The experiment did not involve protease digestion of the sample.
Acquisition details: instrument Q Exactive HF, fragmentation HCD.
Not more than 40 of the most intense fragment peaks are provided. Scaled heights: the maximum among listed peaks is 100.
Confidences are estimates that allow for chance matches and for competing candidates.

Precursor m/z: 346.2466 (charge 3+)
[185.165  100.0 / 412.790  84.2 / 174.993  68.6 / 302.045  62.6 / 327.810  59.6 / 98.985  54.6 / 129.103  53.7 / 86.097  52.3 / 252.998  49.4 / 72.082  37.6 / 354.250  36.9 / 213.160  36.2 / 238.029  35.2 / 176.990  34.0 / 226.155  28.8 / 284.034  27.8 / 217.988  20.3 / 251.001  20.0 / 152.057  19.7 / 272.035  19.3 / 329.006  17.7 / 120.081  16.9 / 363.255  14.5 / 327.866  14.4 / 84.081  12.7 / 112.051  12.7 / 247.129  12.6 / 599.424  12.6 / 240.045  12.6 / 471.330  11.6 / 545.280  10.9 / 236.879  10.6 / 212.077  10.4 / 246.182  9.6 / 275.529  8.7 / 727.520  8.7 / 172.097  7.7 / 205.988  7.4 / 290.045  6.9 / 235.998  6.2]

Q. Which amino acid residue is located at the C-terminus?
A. Valine [V].

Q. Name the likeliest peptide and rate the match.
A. VLPKKPKKV
Estimated confidence: 99%
Alternatives: none found

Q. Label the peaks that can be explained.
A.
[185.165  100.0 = a2 / 412.790  84.2 = y7^2 / 174.993  68.6 = ? / 302.045  62.6 = ? / 327.810  59.6 = ? / 98.985  54.6 = ? / 129.103  53.7 = ? / 86.097  52.3 = immonium L/I / 252.998  49.4 = ? / 72.082  37.6 = immonium V / 354.250  36.9 = internal PKK / 213.160  36.2 = b2 / 238.029  35.2 = ? / 176.990  34.0 = ? / 226.155  28.8 = ? / 284.034  27.8 = ? / 217.988  20.3 = ? / 251.001  20.0 = ? / 152.057  19.7 = ? / 272.035  19.3 = ? / 329.006  17.7 = ? / 120.081  16.9 = ? / 363.255  14.5 = ? / 327.866  14.4 = ? / 84.081  12.7 = immonium K-17 / 112.051  12.7 = ? / 247.129  12.6 = ? / 599.424  12.6 = y5 / 240.045  12.6 = ? / 471.330  11.6 = y4 / 545.280  10.9 = ? / 236.879  10.6 = ? / 212.077  10.4 = ? / 246.182  9.6 = y2 / 275.529  8.7 = y7^3 / 727.520  8.7 = y6 / 172.097  7.7 = ? / 205.988  7.4 = ? / 290.045  6.9 = ? / 235.998  6.2 = ?]